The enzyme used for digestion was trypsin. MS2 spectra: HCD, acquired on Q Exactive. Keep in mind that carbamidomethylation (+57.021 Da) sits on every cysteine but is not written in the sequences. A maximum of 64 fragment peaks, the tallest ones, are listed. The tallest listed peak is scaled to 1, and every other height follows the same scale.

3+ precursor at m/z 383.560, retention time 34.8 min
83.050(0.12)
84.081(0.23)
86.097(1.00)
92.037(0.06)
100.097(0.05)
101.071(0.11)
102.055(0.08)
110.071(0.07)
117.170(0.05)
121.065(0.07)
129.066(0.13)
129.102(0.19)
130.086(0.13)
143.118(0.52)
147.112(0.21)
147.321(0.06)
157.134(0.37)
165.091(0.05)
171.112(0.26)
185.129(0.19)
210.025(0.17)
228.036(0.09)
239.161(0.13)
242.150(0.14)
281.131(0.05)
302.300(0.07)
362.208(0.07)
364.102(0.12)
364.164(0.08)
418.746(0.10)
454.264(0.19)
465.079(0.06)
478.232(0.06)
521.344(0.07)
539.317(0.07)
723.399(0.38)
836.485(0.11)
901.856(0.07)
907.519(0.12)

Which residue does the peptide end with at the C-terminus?
Residue: lysine (K).

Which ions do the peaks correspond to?
y1 +K at 147.11, y4 +KFV at 521.34, y6 +SD at 723.40, y6 2+ at 362.21, y7 +L at 836.49, y7 2+ at 418.75, y8 +A at 907.52, y8 2+ at 454.26, y10 2+ +GI at 539.32, b2 +AG at 129.07, b3 +I at 242.15, y1-H2O at 129.10, y1-NH3 at 130.09, a2 at 101.07, internal GI-CO at 143.12, internal IA-CO at 157.13, internal GI at 171.11, internal IA at 185.13, immonium K-NH3 at 84.08, immonium L/I at 86.10

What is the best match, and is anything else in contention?
1. AGIALSDKFVK [secure, 99%]